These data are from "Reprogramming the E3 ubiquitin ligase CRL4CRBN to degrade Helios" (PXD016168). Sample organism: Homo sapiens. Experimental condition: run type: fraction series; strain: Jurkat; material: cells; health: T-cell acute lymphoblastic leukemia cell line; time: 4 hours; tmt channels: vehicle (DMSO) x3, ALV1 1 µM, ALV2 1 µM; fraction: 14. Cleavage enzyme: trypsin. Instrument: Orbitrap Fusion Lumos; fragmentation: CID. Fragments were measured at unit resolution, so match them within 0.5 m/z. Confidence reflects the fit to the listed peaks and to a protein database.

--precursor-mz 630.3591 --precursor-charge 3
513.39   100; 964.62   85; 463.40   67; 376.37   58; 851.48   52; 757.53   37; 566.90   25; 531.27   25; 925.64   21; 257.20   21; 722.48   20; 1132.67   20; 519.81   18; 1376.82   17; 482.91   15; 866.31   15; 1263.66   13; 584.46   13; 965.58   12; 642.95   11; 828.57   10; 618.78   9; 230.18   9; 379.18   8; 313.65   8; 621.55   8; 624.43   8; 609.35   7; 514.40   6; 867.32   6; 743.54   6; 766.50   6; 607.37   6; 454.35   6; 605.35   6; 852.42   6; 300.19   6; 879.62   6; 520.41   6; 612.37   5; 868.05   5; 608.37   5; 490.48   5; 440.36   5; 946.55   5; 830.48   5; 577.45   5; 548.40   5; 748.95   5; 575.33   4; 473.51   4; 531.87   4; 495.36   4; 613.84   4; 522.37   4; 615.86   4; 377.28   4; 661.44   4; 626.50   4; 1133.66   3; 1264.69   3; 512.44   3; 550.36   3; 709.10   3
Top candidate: [TMT6plex]-YTLDELPAMLHK[TMT6plex], 0.99
Mods: a TMT 6/10/11-plex tag on the N-terminus and a TMT 6/10/11-plex tag on K12
Formula: C81[13C]8H143N17[15N]2O23S
Mass error: +1.1 ppm
Share of listed intensity explained: 79%
Bond coverage: 9 of 11
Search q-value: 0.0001
Organism: Homo sapiens
Measured neutral mass: 1888.055 Da
Order not fixed by the main ion series: Y1-L3
Ions assigned: [(257.20, "y_2++"), (313.65, "y_3++"), (376.37, "y_1+"), (377.28, "y_1+ M+1"), (379.18, "y_4++"), (463.40, "y_6++"), (482.91, "b_6++"), (495.36, "y_2-H2O+"), (513.39, "y_2+"), (514.40, "y_2+ M+1"), (519.81, "y_7++"), (522.37, "b_7-H2O++"), (531.27, "b_7++"), (566.90, "b_8++"), (584.46, "y_8++"), (607.37, "b_3+"), (624.43, "prec-H2O+++"), (626.50, "y_3+"), (722.48, "b_4+"), (757.53, "y_4+"), (828.57, "y_5+"), (851.48, "b_5+"), (852.42, "b_5+ M+1"), (925.64, "y_6+"), (946.55, "b_6-H2O+"), (964.62, "b_6+"), (965.58, "b_6+ M+1"), (1132.67, "b_8+"), (1133.66, "b_8+ M+1"), (1263.66, "b_9+"), (1264.69, "b_9+ M+1"), (1376.82, "b_10+")]